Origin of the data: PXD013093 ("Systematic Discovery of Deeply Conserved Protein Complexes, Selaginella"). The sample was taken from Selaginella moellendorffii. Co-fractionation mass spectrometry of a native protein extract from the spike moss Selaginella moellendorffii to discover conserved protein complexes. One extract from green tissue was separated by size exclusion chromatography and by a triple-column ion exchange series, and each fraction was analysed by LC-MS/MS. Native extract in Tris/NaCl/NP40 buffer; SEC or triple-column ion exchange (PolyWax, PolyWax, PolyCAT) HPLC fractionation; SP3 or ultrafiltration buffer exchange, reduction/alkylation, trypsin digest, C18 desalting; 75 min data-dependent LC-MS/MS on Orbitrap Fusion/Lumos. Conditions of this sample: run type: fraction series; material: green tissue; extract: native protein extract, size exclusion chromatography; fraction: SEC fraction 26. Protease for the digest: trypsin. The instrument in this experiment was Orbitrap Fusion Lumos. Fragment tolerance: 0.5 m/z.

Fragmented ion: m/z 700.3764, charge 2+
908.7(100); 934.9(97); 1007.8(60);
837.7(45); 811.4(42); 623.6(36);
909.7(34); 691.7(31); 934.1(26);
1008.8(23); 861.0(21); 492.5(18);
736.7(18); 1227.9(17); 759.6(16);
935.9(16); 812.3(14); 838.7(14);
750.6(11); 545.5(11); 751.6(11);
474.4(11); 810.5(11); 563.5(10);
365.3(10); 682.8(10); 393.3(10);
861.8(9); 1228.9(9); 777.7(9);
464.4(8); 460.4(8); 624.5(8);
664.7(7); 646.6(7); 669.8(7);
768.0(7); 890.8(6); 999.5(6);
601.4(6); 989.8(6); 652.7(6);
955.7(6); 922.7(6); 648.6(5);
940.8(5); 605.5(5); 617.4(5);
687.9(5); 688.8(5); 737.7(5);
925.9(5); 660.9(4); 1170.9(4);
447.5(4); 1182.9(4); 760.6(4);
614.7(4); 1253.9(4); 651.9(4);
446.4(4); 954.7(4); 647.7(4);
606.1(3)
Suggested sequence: ATGYVATIYELAK
Match confidence: near certain
Molecular formula: C65H102N14O20 | Precursor error: -0.9 ppm | Share of listed intensity explained: 60% | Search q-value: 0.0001 | Precursor neutral mass: 1398.738 Da | Order taken from the database: A1-T2, E10-L11
Peak labels: a4 = 365.3, b4 = 393.3, y4 = 460.4, a5 = 464.4, b5-18 = 474.4, b5 = 492.5, b6-18 = 545.5, b6 = 563.5, y11^2 = 614.7, y5 = 623.6, y5 M+1 = 624.5, b7-18 = 646.6, b7-18 M+1 = 647.7, p-18^2 = 691.7, y6 = 736.7, y6 M+1 = 737.7, b8-18 = 759.6, b8 = 777.7, y7 = 837.7, y7 M+1 = 838.7, y8-18 = 890.8, y8 = 908.7, y8 M+1 = 909.7, b9-18 = 922.7, b9 = 940.8, y9-18 = 989.8, y9 = 1007.8, y9 M+1 = 1008.8, y10 = 1170.9, b11 = 1182.9, y11 = 1227.9, y11 M+1 = 1228.9, b12 = 1253.9